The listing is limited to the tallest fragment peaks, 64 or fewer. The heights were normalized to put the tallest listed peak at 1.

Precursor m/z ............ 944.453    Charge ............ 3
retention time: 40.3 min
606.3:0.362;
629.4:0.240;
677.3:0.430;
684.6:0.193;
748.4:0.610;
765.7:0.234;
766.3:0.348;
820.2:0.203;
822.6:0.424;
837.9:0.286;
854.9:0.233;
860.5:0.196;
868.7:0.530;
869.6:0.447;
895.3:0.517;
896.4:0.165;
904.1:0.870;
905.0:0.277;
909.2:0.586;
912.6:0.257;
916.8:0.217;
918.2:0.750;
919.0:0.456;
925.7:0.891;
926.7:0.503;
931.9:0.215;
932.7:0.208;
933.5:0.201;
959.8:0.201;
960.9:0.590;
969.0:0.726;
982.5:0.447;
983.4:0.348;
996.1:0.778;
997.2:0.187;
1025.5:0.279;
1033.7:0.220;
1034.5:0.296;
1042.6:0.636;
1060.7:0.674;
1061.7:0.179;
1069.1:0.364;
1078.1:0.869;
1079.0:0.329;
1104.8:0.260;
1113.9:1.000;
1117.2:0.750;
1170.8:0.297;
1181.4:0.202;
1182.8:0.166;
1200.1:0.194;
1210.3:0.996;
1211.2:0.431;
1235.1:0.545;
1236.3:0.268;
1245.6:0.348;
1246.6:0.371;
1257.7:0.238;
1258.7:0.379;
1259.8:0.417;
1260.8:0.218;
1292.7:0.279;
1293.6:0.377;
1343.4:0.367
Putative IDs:
1. RDELSGPVQDTFYEVISFAANEDTK: 0.90
Mods: none; Molecular formula: C124H187N31O45; Theoretical neutral mass: 2830.3297 Da; Share of listed intensity explained: 33%; Cleavages seen: 8 of 24
Fragment matches: 606.3 [y5] | 677.3 [y6] | 748.4 [y7] | 895.3 [y8] | 896.4 [y8 isotope] | 925.7 [b16^2 or y16^2] | 969.0 [b17^2] | 982.5 [y9 or b9] | 1033.7 [b18-H2O^2] | 1042.6 [b18^2] | 1078.1 [b19^2] | 1104.8 [b20-H2O^2] | 1113.9 [b20^2] | 1170.8 [b21^2] | 1235.1 [b22^2] | 1292.7 [b23^2] | 1343.4 [b24^2]

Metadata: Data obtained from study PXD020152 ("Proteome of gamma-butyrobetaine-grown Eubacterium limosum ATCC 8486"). Taxonomy: Eubacterium limosum. Sample conditions: strain: ATCC 8486; genome: CP019962.1; material: cells; treatment: gamma-butyrobetaine as growth substrate; dose: 50 mM; medium: defined anaerobic low salt medium. The digesting enzyme was trypsin. The instrument used was Orbitrap Fusion. Fragment masses are of low resolution, good to about 0.5 m/z.